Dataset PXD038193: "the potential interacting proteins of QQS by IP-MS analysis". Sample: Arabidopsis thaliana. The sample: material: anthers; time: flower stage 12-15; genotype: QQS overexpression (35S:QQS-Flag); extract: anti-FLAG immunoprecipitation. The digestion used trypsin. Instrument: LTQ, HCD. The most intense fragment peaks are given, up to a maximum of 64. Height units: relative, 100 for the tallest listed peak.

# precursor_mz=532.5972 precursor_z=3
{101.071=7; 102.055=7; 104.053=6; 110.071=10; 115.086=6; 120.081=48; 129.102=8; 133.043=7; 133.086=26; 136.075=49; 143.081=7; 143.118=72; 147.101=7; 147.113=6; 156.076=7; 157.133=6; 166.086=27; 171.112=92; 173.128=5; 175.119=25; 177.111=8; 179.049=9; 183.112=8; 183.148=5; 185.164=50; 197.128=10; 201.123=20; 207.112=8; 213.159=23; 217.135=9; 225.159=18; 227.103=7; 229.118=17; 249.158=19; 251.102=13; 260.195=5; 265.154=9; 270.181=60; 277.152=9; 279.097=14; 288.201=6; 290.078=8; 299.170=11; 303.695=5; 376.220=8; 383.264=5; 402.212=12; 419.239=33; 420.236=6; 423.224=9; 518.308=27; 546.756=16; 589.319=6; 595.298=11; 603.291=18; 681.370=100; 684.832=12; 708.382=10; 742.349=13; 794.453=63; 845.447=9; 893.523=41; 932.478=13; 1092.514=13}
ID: LGQMVPEFEEAAFK (80%)
Fragment matches:
* 101.071 = Q immonium
* 102.055 = E immonium
* 104.053 = M immonium
* 120.081 = F immonium
* 129.102 = y1-H2O
* 143.118 = a2
* 147.113 = y1
* 171.112 = b2
* 183.112 = y3++
* 277.152 = y2-NH3
* 299.170 = b3